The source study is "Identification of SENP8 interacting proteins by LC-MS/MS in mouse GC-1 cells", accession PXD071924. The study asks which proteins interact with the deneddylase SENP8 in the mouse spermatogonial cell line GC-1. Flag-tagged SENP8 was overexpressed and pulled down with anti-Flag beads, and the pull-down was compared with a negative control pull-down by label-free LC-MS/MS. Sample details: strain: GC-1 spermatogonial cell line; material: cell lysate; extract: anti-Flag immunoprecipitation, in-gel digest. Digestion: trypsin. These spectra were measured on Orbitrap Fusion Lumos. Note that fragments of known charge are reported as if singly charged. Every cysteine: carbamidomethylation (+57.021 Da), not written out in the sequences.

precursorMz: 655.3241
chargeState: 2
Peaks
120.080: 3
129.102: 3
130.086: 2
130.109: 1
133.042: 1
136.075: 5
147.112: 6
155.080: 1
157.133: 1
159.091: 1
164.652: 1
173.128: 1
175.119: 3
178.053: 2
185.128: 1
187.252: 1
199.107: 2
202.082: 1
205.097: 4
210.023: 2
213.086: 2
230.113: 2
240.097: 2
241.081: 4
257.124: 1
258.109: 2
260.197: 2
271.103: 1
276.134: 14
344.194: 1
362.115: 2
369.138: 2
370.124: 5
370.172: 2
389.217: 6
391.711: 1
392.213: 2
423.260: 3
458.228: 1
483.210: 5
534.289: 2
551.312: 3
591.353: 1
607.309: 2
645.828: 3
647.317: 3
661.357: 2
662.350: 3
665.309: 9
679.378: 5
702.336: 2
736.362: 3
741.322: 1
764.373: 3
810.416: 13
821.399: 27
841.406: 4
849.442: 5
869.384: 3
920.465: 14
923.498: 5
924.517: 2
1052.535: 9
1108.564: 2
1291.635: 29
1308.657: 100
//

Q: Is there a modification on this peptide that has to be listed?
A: Nope.

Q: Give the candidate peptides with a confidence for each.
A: QEELMQQYLK, near certain, 99%

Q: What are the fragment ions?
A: 147.112 = y1, 260.197 = y2, 423.260 = y3, 551.312 = y4, 679.378 = y5, 810.416 = y6, 923.498 = y7, 1052.535 = y8, 258.109 = b2, 129.102 = y1-H2O, 130.086 = y1-NH3, 534.289 = y4-NH3, 662.350 = y5-NH3, 240.097 = b2-H2O, 241.081 = b2-NH3, 369.138 = b3-H2O, 370.124 = b3-NH3, 483.210 = b4-NH3, 741.322 = b6-H2O, 869.384 = b7-H2O, 230.113 = a2, 136.075 = immonium Y

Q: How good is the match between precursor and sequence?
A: Since the calculated m/z is 655.3265, the error works out to -3.6 ppm.